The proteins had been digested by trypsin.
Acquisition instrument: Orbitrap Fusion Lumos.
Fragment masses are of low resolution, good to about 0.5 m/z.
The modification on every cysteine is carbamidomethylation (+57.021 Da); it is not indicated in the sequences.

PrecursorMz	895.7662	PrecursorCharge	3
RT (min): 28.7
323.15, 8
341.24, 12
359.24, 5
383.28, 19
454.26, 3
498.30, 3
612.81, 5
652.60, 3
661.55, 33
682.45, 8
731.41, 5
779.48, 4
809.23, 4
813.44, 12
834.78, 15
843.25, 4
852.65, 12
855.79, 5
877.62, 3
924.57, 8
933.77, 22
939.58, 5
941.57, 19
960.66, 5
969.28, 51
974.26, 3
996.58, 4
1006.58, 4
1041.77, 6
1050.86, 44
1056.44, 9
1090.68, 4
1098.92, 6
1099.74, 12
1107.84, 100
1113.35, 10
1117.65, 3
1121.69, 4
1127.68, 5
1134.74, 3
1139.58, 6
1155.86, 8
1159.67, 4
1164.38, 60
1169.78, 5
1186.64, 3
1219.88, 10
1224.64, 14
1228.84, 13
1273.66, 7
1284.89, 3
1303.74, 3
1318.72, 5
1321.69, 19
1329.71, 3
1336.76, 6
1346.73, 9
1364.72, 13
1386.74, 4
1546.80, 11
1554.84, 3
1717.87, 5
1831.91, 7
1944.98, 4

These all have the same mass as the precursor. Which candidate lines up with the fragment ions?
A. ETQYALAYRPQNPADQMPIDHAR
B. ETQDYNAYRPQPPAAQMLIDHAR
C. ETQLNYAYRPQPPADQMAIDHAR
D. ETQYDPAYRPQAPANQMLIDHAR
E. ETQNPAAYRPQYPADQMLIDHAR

It's C: ETQLNYAYRPQPPADQMAIDHAR. Matched b and y ion counts: 8 for A, 5 for B, 23 for C, 7 for D and 8 for E.

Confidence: firm
Assigned peaks:
383.28: y3 +HAR
498.30: y4 +D
682.45: y6 +AI
813.44: y7 +M
941.57: y8 +Q
1056.44: y9 +D
1127.68: y10 +A
1224.64: y11 +P
612.81: y11(2+)
1321.69: y12 +P
661.55: y12(2+)
1546.80: y14 +PQ
933.77: y16(2+) +YR
969.28: y17(2+) +A
1050.86: y18(2+) +Y
1107.84: y19(2+) +N
1164.38: y20(2+) +L
359.24: b3 +ETQ
1139.58: b9
1364.72: b11 +PQ
1303.74: y12-H2O
1155.86: y20-NH3(2+)
341.24: b3-H2O
454.26: b4-H2O
1346.73: b11-H2O